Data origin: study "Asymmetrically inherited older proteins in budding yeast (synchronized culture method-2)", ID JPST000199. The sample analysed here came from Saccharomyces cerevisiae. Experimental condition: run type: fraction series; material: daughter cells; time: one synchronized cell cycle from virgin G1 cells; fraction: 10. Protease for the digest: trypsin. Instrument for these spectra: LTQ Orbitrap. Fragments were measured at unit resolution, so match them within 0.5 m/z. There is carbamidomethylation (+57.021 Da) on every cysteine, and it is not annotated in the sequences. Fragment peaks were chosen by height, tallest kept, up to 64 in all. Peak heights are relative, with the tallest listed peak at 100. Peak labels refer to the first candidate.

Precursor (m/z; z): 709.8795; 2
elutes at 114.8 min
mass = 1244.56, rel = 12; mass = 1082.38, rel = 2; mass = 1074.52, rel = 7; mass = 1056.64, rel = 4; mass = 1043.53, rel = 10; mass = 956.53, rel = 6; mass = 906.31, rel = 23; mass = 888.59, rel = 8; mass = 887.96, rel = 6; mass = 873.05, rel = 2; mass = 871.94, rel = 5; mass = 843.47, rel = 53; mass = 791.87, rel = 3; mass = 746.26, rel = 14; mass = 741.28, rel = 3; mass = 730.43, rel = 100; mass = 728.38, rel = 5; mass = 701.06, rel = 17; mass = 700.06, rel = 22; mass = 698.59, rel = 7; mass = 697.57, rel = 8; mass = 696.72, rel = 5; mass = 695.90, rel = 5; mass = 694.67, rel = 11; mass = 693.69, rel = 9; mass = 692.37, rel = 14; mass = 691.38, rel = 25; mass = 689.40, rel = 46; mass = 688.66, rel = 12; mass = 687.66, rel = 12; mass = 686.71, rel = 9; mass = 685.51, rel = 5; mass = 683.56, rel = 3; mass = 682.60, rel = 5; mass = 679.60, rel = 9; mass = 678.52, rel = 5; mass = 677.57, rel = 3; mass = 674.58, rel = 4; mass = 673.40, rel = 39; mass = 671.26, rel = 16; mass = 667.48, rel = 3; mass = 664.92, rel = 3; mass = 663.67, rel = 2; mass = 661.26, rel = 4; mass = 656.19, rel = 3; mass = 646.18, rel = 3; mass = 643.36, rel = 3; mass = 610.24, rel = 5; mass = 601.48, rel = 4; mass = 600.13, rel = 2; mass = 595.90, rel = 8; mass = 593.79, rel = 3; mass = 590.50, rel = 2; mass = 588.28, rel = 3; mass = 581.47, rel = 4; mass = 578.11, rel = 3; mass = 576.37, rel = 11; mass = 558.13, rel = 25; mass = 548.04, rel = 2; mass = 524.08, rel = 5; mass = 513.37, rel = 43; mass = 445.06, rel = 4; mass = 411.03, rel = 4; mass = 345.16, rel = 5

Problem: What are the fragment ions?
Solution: y3 at 345.16, y5 at 513.37, y6 at 673.40, y7 at 730.43, y8 at 843.47, y9 at 956.53, y10 at 1043.53, y11(2+) at 595.90, b5 at 576.37, b6 at 689.40, b8 at 906.31, b10 at 1074.52, b12 at 1244.56, b7-H2O at 728.38, b8-H2O at 888.59, b10-H2O at 1056.64, y6 M+1 at 674.58

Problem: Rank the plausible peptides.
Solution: DLFSILGCPAGLR
Probability: 99%